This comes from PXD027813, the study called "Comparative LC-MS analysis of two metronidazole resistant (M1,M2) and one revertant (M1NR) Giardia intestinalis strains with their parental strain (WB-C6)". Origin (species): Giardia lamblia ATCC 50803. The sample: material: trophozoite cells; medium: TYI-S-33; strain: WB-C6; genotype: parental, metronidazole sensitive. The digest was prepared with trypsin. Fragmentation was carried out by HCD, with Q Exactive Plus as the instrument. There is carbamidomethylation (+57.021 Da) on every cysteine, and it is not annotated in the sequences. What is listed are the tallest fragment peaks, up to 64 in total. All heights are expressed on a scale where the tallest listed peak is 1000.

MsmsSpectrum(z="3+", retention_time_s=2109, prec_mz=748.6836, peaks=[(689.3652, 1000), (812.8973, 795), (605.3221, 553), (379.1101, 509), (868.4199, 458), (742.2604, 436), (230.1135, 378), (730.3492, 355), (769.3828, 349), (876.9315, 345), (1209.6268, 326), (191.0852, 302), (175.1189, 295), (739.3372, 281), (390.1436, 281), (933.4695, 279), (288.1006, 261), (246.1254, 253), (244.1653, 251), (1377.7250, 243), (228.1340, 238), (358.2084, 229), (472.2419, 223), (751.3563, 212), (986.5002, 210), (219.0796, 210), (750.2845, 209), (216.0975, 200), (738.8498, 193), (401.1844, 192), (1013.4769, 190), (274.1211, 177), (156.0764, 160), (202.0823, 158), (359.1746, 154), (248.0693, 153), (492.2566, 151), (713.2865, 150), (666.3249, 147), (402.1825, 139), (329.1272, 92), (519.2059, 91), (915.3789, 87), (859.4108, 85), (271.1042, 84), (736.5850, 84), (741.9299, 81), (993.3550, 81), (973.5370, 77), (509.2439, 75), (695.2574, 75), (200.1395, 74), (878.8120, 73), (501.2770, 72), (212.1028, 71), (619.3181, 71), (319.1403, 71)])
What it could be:
  SMCLQSCPAPSQRPAAGSPNK: 90%
Molecular formula: C90H150N30O31S3
Calculated mass: 2243.0245 Da
Share of listed intensity explained: 53%
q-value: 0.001
Fragment matches:
a2	191.0852
PN internal	212.1028
QS internal	216.0975
b2	219.0796
CL-CO internal	246.1254
SC internal	248.0693
CL internal	274.1211
CPA internal	329.1272
y3	358.2084
b3	379.1101
CLQ internal	402.1825
y12++	605.3221
y14++	689.3652
y15++	769.3828
y16++	812.8973
y17-NH3++	868.4199
y17++	876.9315
y18++	933.4695
y19++	1013.4769
y12	1209.6268
y14	1377.7250